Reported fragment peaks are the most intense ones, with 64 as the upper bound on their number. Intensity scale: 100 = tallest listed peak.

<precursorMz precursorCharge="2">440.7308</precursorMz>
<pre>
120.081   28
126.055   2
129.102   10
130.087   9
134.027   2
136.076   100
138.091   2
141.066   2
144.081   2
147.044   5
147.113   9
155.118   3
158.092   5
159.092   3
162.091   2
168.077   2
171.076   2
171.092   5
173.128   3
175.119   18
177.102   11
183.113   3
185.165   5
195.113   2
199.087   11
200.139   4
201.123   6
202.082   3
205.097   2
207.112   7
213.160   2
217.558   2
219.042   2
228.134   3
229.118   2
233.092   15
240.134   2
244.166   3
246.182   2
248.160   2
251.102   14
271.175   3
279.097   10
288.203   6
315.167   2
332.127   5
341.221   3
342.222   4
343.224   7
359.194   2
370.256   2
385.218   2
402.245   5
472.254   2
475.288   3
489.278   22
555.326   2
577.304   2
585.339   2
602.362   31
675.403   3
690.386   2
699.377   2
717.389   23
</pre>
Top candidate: YDLSNLR, probability 0.99
Molecular formula: C38H61N11O13
Theoretical neutral mass: 879.4450 Da
Error: +2.3 ppm
Bond coverage: 6 of 6
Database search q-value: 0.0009
Source protein: F-box only protein 15 (Fbxo15, Q9QZN0)
Species: Mus musculus
Neutral mass: 879.447 Da
Residues whose order the peaks leave open: none
Peak assignments: Imm-Y (136.076); y1-NH3 (158.092); int LS-CO (173.128); y1 (175.119); int LS-H2O (183.113); int NL-CO (200.139); int LS (201.123); int SN (202.082); int NL (228.134); int DL (229.118); a2 (251.102); y2-NH3 (271.175); b2 (279.097); y2 (288.203); int LSN (315.167); y6++ (359.194); y3-NH3 (385.218); y3 (402.245); y4-NH3 (472.254); y4 (489.278); y5-NH3 (585.339); y5 (602.362); y6-H2O (699.377); y6 (717.389)

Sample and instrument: Taxonomy: Mus musculus. Recorded for this sample: strain: E14 embryonic stem cells; material: cells; treatment: control: 3HA tag only (empty pCAG-3HA); extract: anti-HA immunoprecipitation. Digest: trypsin. Recorded with HCD fragmentation (instrument: Q Exactive).